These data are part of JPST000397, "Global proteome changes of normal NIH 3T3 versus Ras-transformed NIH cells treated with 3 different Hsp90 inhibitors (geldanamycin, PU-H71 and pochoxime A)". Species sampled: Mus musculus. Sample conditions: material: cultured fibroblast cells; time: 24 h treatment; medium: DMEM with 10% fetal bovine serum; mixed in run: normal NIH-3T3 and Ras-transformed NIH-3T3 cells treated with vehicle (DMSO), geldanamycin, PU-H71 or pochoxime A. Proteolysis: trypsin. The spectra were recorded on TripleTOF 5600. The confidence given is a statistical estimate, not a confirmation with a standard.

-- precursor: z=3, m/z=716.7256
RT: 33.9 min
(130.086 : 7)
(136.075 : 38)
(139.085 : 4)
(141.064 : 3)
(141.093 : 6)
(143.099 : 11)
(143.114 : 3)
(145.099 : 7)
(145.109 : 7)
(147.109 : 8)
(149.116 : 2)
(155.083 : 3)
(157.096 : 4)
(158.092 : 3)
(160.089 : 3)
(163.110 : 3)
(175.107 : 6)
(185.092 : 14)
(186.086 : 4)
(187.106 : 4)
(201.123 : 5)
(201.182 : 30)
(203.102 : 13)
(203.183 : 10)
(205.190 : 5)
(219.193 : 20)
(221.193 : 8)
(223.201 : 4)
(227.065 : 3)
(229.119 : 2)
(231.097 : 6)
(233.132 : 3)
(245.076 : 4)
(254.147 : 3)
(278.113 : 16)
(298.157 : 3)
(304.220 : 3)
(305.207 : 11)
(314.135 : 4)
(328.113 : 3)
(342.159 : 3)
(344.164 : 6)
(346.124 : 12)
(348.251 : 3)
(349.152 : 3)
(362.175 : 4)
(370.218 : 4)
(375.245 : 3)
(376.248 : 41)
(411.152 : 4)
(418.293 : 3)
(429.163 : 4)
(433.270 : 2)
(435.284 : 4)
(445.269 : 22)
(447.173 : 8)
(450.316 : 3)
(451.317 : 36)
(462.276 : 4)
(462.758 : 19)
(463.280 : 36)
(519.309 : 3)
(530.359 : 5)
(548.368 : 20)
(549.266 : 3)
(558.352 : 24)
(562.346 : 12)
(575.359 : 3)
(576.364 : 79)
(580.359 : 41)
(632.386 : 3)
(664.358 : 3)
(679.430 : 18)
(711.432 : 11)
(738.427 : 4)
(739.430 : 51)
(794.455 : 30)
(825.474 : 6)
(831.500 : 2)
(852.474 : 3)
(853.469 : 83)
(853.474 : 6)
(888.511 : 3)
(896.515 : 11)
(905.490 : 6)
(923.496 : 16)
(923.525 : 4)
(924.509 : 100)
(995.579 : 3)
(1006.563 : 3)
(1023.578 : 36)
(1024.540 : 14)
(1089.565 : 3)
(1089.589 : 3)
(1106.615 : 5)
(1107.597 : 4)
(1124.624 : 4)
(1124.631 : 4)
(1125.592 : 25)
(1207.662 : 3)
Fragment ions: [(451.32, "y1 +K[iTRAQ8plex]"), (580.36, "y2 +E"), (679.43, "y3 +V"), (794.46, "y4 +D"), (923.50, "y5 +E"), (1024.54, "y6 +T"), (1125.59, "y7 +T"), (376.25, "b1 +[iTRAQ8plex]-A"), (463.28, "b2 +S"), (576.36, "b3 +L"), (739.43, "b4 +Y"), (853.47, "b5 +N"), (924.51, "b6 +A"), (1023.58, "b7 +V"), (1124.62, "b8 +T"), (562.35, "y2-H2O"), (905.49, "y5-H2O"), (445.27, "b2-H2O"), (558.35, "b3-H2O"), (1006.56, "b7-NH3"), (1106.62, "b8-H2O"), (1107.60, "b8-NH3"), (1207.66, "b9-H2O"), (348.25, "a1"), (435.28, "a2"), (548.37, "a3"), (711.43, "a4"), (825.47, "a5"), (896.52, "a6"), (995.58, "a7"), (158.09, "int(NA-CO)"), (175.11, "int(TT-CO)"), (185.09, "int(TT-H2O)"), (186.09, "int(NA)"), (201.12, "int(SL)"), (203.10, "int(TT)"), (227.07, "int(ED-H2O)"), (229.12, "int(VE)"), (231.10, "int(TE)"), (245.08, "int(ED)"), (278.11, "int(YN)"), (328.11, "int(TED-H2O)"), (346.12, "int(TED)"), (349.15, "int(YNA)"), (447.17, "int(TTED)"), (136.08, "Imm-Y")]
Suggested sequence: [iTRAQ8plex]-ASLYNAVTTEDVEK[iTRAQ8plex], probability 99%
Modifications: an iTRAQ 8-plex tag on the N-terminus and an iTRAQ 8-plex tag on K14; Theoretical neutral mass: 2147.1571 Da; Share of listed intensity explained: 69%; Backbone bonds with an ion: 13 of 13; From protein: Phosphoserine aminotransferase (Psat1, Q99K85); Location: 343-356; Measured neutral mass: 2147.155 Da; Residues the ladder does not order: none